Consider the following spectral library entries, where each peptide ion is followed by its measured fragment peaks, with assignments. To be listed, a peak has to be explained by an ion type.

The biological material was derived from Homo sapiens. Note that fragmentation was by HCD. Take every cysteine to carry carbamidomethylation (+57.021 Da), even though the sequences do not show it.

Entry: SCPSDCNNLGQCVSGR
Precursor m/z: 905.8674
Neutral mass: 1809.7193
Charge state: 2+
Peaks
1563.658;361 "y14"
1546.638;38 "y14-NH3"
1545.656;17 "y14-H2O"
1466.606;93 "y13"
1379.575;113 "y12"
1264.547;129 "y11"
1104.520;103 "y10"
1048.380;24 "b9"
1031.354;14 "b9-NH3"
1030.366;11 "b9-H2O"
990.475;90 "y9"
935.289;18 "b8"
918.265;15 "b8-NH3"
897.352;21 "prec-NH3 2+"
876.433;131 "y8"
862.347;47 "y15 2+"
853.831;11 "y15-NH3 2+"
853.343;15 "y15-H2O 2+"
782.333;999 "y14 2+"
773.822;145 "y14-NH3 2+"
773.327;87 "y14-H2O 2+"
763.349;402 "y7"
746.323;19 "y7-NH3"
706.327;60 "y6"
688.235;36 "internal PSDCNN"
578.270;121 "y5"
574.192;28 "internal PSDCN"
547.180;10 "b5"
529.173;13 "b5-H2O"
460.150;34 "internal CPSD"
432.153;30 "b4"
418.240;56 "y4"
319.172;191 "y3"
300.118;84 "internal PSD"
282.109;13 "internal PSD-H2O"
248.069;212 "b2"
232.140;62 "y2"
220.074;86 "a2"
185.092;28 "internal PS"
175.118;20 "y1"
157.097;18 "internal PS-CO"
//
Assignment confidence: confident

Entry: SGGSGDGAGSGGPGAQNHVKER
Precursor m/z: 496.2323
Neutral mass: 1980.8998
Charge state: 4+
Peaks
910.472;164 "y7"
782.421;153 "y6"
697.345;410 "y14 2+"
688.342;190 "y14-H2O 2+"
668.836;154 "y13 2+"
628.229;106 "b9-H2O"
625.320;517 "y12 2+"
596.807;398 "y11 2+"
571.203;108 "b8-H2O"
568.300;999 "y10 2+"
559.786;109 "y10-NH3 2+"
531.320;172 "y4"
519.772;404 "y9 2+"
518.183;183 "b7"
500.173;95 "b7-H2O"
491.263;107 "y8 2+"
443.147;99 "b6-H2O"
432.253;96 "y3"
398.208;102 "y11 3+"
379.202;690 "y10 3+"
354.176;102 "internal PGAQ"
226.118;105 "internal PGA"
202.080;94 "b3"
184.072;96 "b3-H2O"
145.060;367 "b2"
117.065;122 "a2"
110.071;280 "Imm-H"
102.054;135 "Imm-E"
//
Assignment confidence: confident

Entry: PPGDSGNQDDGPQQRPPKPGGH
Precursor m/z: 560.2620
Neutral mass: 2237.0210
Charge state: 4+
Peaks
798.875;204 "y15-NH3 2+"
753.309;104 "b8"
743.363;610 "y14 2+"
734.355;99 "y14-H2O 2+"
689.373;253 "y7"
685.851;559 "y13 2+"
677.339;124 "y13-NH3 2+"
628.336;860 "y12 2+"
625.257;596 "b7"
608.233;126 "b7-NH3"
599.825;709 "y11 2+"
551.302;274 "y10 2+"
511.215;599 "b6"
493.204;277 "b6-H2O"
487.269;174 "y9 2+"
454.193;285 "b5"
436.179;161 "b5-H2O"
419.224;200 "y12 3+"
400.220;304 "y11 3+"
367.172;999 "y4"
226.118;181 "internal PQ"
213.098;108 "y2"
172.071;123 "internal GN"
156.077;465 "y1"
110.071;324 "Imm-H"
101.070;146 "Imm-Q"
//
Assignment confidence: confident